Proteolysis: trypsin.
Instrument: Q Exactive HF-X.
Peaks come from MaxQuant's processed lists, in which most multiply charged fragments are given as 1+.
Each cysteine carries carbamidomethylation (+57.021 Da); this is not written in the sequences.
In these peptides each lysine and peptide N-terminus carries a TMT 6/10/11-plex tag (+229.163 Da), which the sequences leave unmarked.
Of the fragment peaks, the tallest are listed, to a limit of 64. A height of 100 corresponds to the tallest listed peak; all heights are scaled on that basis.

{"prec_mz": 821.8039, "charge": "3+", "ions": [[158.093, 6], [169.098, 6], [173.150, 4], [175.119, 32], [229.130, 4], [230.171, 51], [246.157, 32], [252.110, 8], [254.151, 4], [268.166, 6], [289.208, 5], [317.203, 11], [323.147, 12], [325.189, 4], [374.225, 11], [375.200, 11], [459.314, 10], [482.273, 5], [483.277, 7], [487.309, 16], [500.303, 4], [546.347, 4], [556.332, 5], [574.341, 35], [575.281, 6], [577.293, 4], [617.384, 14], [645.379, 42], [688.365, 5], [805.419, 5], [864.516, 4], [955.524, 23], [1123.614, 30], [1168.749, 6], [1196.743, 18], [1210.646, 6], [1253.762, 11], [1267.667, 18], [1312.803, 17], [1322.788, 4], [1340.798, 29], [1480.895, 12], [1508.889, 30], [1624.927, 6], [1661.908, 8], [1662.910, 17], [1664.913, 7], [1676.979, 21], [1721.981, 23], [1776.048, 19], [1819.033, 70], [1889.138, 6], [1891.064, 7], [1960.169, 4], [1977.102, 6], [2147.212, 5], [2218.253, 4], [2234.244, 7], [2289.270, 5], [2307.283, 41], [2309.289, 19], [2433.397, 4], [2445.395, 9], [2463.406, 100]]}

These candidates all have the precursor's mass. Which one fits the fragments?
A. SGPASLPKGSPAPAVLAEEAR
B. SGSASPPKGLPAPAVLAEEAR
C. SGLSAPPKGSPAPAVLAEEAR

Candidate C.

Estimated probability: 99%
Identified fragments: 175.12 y1; 246.16 y2; 375.20 y3; 575.28 y5; 688.37 y6; 955.52 y9; 1123.61 y11; 1210.65 y12; 1267.67 y13; 1624.93 y14; 1721.98 y15; 1819.03 y16; 1977.10 y18; 2147.21 y20; 317.20 b1; 374.23 b2; 487.31 b3; 574.34 b4; 645.38 b5; 1196.74 b8; 1253.76 b9; 1340.80 b10; 1508.89 b12; 1676.98 b14; 1776.05 b15; 1889.14 b16; 1960.17 b17; 2218.25 b19; 158.09 y1-NH3; 229.13 y2-NH3; 556.33 b4-H2O; 1322.79 b10-H2O; 289.21 a1; 459.31 a3; 546.35 a4; 617.38 a5; 1168.75 a8; 1312.80 a10; 1480.90 a12; 2463.41 precursor; 169.10 int. AP; 268.17 int. PAV; 230.17 cleaved tag